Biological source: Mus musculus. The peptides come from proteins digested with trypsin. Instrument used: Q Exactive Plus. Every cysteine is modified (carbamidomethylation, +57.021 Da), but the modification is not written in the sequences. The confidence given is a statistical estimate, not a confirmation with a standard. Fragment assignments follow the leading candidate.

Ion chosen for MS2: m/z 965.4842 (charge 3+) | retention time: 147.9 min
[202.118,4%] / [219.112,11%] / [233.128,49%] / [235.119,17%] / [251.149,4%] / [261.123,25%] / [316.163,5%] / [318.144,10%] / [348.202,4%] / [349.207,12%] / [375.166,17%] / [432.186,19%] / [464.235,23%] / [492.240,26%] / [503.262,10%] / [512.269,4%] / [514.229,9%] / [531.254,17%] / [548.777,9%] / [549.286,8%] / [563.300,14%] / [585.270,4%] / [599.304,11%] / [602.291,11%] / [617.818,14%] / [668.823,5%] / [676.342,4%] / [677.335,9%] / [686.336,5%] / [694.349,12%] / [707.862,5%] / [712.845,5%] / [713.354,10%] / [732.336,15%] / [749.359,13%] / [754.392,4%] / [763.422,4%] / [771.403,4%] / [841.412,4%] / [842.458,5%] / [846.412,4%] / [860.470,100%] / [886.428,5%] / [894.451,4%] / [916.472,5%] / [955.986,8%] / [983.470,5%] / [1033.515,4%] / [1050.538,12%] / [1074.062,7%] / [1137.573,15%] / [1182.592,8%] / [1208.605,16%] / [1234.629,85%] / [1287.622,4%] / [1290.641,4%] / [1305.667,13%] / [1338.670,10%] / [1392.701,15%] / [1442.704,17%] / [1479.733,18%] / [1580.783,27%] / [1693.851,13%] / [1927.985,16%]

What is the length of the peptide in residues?
27 residues in total.

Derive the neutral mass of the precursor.
Multiplying (m/z − 1.00728) by 3 gives a neutral mass of 2893.431 Da.

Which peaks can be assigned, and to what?
349.207  y3 +TTK
464.235  y4 +D
563.300  y5 +V
763.422  y7 +SL
860.470  y8 +P
1050.538  y9 +W(kyn)
1137.573  y10 +S
1234.629  y11 +P
617.818  y11 2+
1305.667  y12 +A
1392.701  y13 +S
1479.733  y14 +S
1580.783  y15 +T
1693.851  y16 +L
1927.985  y18 +PH
1208.605  y23 2+
1338.670  y25 2+ +PY
219.112  b2 +AF
316.163  b3 +P
749.359  b7
842.458  y8-H2O
1033.515  y9-NH3
955.986  y18-NH3 2+
732.336  b7-NH3
233.128  internal-PY-CO
235.119  internal-PH
251.149  internal-HL
261.123  internal-PY
318.144  internal-PYG
348.202  internal-PHL
375.166  internal-PSW(kyn)
432.186  internal-PYGN
512.269  internal-PSLVD
531.254  internal-PYGNV
602.291  internal-PYGNVA

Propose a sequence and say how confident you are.
AFPYGNVAFPHLTSSAPSW(kyn)PSLVDTTK
Match confidence: high, 90%

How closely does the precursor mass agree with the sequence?
The calculated m/z comes out at 965.4835, for an error of +0.7 ppm.

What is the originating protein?
Pre-mRNA 3'-end-processing factor FIP1 (Fip1l1, Q9D824), residues 408 to 434.

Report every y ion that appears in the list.
y3, y4, y5, y7, y8, y9, y10, y11, y12, y13, y14, y15, y16, y18, y23 and y25.

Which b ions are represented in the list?
b2, b3 and b7.